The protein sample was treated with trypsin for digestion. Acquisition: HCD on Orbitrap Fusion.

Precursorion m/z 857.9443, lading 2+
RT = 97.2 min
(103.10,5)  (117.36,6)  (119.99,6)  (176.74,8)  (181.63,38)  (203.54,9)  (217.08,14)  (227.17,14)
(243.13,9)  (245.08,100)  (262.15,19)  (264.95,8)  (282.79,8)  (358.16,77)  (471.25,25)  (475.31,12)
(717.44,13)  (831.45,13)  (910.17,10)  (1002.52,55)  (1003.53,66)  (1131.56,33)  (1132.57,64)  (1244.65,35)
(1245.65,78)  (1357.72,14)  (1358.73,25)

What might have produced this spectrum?
DEIILEGNDIELVSR (confidence 99%)

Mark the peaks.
{"y2+ +SR": 262.15, "y9+": 1002.52, "y10+ +E": 1131.56, "y11+ +L": 1244.65, "y12+ +I": 1357.72, "b2+ +DE": 245.08, "b3+ +I": 358.16, "b4+ +I": 471.25, "a2+": 217.08, "int. II": 227.17, "int. EI": 243.13, "y9+ M+1": 1003.53}